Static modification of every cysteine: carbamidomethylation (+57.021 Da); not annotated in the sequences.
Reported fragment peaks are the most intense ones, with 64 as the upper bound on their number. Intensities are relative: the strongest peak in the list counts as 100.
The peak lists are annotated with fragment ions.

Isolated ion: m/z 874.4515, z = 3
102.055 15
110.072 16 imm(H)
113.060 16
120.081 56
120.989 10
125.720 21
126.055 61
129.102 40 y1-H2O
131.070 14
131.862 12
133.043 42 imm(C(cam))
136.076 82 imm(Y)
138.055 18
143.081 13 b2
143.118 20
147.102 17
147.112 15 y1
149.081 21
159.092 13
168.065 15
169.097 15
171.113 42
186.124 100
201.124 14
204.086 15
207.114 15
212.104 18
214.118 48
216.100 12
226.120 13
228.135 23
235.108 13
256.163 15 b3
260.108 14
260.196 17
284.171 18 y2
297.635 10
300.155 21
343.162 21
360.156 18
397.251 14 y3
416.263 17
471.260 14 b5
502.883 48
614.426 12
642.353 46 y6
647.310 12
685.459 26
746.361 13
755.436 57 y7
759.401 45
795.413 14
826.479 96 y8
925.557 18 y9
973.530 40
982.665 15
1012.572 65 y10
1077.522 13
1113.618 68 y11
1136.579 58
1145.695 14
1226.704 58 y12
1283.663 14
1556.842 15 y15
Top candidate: AAINTYCSLAACVLTSVAISSALHK
Confidence in the match: near certain
Runners-up: n/a
Chemical formula: C113H189N31O36S2
Bonds covered: 14 of 24
Measured neutral mass: 2620.333 Da
Stretches of unproven order: N4-T5, Y6-A10, A11-V13, S20-A22

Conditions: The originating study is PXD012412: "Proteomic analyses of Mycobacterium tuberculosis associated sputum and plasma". Organisms in this study: Mycobacterium tuberculosis and Homo sapiens. Sample conditions: extract: FASP tryptic digest. enzyme=trypsin. MS/MS on Q Exactive, fragmentation by HCD.